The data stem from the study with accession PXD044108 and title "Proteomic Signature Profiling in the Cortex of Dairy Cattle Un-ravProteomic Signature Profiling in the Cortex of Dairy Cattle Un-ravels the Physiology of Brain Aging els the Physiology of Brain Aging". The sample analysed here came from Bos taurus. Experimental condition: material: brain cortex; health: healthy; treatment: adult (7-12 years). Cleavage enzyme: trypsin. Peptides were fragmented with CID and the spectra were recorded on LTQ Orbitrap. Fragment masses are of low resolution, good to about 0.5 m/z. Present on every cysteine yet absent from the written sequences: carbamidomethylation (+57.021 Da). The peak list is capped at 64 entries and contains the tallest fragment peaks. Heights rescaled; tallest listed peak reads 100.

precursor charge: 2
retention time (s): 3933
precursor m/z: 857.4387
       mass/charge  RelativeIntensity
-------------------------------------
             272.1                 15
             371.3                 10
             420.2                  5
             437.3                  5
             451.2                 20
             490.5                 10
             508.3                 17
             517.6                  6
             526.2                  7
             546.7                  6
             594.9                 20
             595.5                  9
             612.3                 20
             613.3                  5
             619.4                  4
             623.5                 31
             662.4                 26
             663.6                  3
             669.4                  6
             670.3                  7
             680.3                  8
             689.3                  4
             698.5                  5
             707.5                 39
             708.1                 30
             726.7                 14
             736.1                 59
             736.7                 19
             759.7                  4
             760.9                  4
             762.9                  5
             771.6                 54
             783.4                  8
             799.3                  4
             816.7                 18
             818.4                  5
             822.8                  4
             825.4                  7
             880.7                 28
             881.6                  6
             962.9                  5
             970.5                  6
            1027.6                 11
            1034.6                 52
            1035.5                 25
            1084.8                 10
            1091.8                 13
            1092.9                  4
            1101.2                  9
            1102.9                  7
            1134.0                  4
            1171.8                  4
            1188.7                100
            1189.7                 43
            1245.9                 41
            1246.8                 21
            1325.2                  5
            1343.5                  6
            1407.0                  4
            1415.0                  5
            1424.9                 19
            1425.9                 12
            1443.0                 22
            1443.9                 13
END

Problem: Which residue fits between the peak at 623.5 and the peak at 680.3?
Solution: The gap amounts to 56.8; the matching residue is glycine (G) at residue mass 57.0.

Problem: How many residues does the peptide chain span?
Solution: Number of residues: 21.

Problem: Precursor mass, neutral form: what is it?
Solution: Neutral mass = 2 × (m/z − 1.00728) = 1712.863 Da.

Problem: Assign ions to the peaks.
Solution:
  272.1 y2 +PR
  371.3 y3 +V
  612.3 y6 +PGS
  669.4 y7 +G
  726.7 y8 +G
  783.4 y9 +G
  880.7 y10 +P
  1034.6 y12 +PG
  1091.8 y13 +G
  546.7 y13++
  1188.7 y14 +P
  594.9 y14++
  1245.9 y15 +G
  707.5 y17++ +PA
  736.1 y18++ +G
  771.6 y19++ +A
  623.5 b8
  680.3 b9 +G
  1102.9 b15
  1443.0 b19
  508.3 b7-H2O
  662.4 b9-H2O
  759.7 b10-H2O
  816.7 b11-H2O
  1027.6 b14-H2O
  1084.8 b15-H2O
  1424.9 b19-H2O
  1415.0 a19
  595.5 a8 or y6-NH3
  613.3 y6 13C
  663.6 b9-H2O 13C
  881.6 y10 13C
  1035.5 y12 13C
  1092.9 y13 13C
  1189.7 y14 13C
  1246.8 y15 13C
  1425.9 b19-H2O 13C
  1443.9 b19 13C

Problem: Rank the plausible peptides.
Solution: ATAGPAGPGPGPGGGPGSVPR
Conf.: confident, 99%

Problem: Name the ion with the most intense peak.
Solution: The peak at m/z 1188.7 is assigned to y14, which represents the last 14 residues (PGPGPGGGPGSVPR), charge 1+.

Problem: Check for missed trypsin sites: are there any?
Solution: It has none.

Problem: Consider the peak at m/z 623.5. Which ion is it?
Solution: m/z: 623.5 | Ion: b8 | Description: the first 8 residues (ATAGPAGP), charge 1+

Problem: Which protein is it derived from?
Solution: Bassoon presynaptic cytomatrix protein (BSN, E1BMN9), residues 50 to 70.